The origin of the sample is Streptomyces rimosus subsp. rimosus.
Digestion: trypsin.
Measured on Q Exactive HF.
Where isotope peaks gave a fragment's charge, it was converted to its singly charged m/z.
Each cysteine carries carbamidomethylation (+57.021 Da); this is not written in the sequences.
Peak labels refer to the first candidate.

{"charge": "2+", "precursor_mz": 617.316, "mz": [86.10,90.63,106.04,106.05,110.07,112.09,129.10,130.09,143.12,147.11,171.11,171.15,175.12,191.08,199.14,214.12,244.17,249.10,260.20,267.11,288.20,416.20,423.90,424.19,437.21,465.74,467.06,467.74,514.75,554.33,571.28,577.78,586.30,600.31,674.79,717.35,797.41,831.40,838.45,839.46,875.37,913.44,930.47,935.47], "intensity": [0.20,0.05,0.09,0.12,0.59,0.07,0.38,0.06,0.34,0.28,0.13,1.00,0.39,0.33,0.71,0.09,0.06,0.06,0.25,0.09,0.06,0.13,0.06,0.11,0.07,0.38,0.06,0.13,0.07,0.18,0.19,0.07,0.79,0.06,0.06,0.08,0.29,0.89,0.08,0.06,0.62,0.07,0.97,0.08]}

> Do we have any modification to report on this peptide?
Modifications to report: none.

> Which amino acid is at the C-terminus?
Lysine, K.

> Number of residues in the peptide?
Length: 11 residues.

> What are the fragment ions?
147.11	y(1)
260.20	y(2)
797.41	y(7)
467.74	y(8)++
171.11	b(2)
437.21	b(4)
875.37	b(8)
129.10	y(1)-H2O
130.09	y(1)-NH3
143.12	a(2)
86.10	imm L/I
110.07	imm H

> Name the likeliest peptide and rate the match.
AVEHGDEHVLK
Confidence in the match: secure, 99%

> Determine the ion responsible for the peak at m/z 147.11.
It is y(1) at m/z 147.11: the last residue (K), charge 1+.